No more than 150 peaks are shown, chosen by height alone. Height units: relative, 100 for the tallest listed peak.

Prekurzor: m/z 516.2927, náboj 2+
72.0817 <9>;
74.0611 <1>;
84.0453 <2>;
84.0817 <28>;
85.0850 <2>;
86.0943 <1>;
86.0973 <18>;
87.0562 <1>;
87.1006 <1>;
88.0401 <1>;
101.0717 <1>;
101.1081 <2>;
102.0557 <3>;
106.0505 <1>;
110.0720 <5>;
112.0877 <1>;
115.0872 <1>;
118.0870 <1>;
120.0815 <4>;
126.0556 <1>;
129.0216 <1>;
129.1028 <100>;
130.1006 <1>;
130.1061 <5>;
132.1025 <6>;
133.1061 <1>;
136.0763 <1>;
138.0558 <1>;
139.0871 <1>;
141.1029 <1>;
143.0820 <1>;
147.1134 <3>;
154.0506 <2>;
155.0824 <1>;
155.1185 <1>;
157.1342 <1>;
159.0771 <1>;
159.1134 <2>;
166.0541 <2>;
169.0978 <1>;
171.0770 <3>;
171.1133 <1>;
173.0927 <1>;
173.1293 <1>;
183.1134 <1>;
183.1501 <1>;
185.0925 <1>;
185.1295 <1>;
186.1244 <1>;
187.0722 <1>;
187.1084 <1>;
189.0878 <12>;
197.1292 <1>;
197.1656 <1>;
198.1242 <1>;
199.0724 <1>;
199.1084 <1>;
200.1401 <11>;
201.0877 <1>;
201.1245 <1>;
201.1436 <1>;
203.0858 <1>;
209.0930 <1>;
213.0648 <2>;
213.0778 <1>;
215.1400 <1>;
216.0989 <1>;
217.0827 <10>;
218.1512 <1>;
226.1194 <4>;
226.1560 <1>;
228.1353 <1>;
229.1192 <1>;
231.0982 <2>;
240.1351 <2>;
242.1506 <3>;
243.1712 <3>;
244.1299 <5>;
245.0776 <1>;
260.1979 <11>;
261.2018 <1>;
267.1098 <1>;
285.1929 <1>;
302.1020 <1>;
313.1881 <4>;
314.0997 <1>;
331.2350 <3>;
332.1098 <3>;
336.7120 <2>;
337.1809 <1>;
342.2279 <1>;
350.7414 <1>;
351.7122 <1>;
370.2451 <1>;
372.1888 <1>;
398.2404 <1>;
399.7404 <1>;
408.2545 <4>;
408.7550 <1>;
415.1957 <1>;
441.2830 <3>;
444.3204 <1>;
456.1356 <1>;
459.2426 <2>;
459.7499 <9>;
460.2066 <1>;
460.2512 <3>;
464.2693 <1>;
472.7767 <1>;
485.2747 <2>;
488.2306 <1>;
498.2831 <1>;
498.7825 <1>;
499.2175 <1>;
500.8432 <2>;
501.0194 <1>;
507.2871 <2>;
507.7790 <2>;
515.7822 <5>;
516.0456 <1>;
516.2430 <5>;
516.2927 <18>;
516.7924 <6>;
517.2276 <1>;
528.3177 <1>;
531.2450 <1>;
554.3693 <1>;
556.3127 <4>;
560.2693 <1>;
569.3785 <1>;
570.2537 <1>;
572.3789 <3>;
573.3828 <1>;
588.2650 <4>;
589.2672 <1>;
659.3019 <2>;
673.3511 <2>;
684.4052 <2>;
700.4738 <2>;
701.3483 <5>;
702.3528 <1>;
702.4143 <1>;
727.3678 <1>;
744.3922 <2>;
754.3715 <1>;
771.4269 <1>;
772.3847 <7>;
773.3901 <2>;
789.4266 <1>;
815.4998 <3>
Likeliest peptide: SEDKGALAKL (99%)
Modified residues: none
Chemical formula: C44H78N12O16
Mass error: +4.8 ppm
Bonds covered: 8 of 9
From protein: Large ribosomal subunit protein eL8 (RPL7A, P62424)
Protein's organism: Homo sapiens
Observed mass: 1030.571 Da
Residues whose order the peaks leave open: G5-A6
Matched peaks:
mz,ion
84.0817,imm(K-NH3)
516.2927,precursor(2+)
86.0973,imm(L/I)
189.0878,a2
260.1979,y2
217.0827,b2
772.3847,b8
132.1025,y1
516.7924,precursor(2+) isotope
701.3483,b7
313.1881,int(GALA)
408.2545,y8(2+)
588.2650,b6
572.3789,y6
242.1506,int(GAL)
815.4998,y8
102.0557,imm(E)
332.1098,b3
331.2350,y3
243.1712,y2-NH3
84.0453,imm(E-H2O)
507.7790,precursor-NH3(2+)
507.2871,precursor-H2O(2+)
744.3922,a8
85.0850,imm(K-NH3) isotope
700.4738,y7
673.3511,a7
101.1081,imm(K)
773.3901,b8 isotope
372.1888,int(DKGA)
754.3715,b8-H2O
261.2018,y2 isotope
370.2451,int(KGAL)
499.2175,b5-H2O
88.0401,imm(D)
87.1006,imm(L/I) isotope
702.3528,b7 isotope
408.7550,y8(2+) isotope
570.2537,b6-H2O
460.2066,b4
350.7414,y7(2+)
399.7404,y8-NH3(2+)
444.3204,y4
472.7767,y9(2+)
573.3828,y6 isotope
314.0997,b3-H2O
199.0724,b2-H2O
133.1061,y1 isotope
589.2672,b6 isotope
342.2279,y7-NH3(2+)
560.2693,a6

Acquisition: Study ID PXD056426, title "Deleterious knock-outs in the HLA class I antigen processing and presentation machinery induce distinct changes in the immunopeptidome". The sample was obtained from Homo sapiens. Recorded for this sample: strain: HAP1; material: cultured cells; extract: HLA class I immunopeptides (W6/32 immunoprecipitation). Measurement was carried out with no protease digestion. Fragmentation was carried out by HCD, with Q Exactive HF as the instrument.